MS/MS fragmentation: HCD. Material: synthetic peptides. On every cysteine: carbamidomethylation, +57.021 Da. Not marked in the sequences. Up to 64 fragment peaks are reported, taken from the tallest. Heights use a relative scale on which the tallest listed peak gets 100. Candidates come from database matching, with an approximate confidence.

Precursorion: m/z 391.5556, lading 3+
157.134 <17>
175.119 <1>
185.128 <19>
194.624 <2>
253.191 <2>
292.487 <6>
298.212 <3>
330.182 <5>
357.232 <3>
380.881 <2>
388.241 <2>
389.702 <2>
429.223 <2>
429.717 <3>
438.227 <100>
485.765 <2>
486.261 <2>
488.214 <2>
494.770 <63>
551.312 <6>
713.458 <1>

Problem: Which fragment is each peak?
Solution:
| m/z | ion |
|---|---|
| 175.119 | y1 |
| 388.241 | y3 |
| 194.624 | y3(2+) |
| 389.702 | y6(2+) |
| 438.227 | y7(2+) |
| 292.487 | y7(3+) |
| 494.770 | y8(2+) |
| 330.182 | y8(3+) |
| 551.312 | y9(2+) |
| 185.128 | b2 |
| 298.212 | b3 |
| 429.223 | y7-18(2+) |
| 429.717 | y7-17(2+) |
| 485.765 | y8-18(2+) |
| 486.261 | y8-17(2+) |
| 157.134 | a2 |
| 488.214 | int. PQFD |

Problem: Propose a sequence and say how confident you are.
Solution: ALLPQFDGRR
Estimated confidence: confident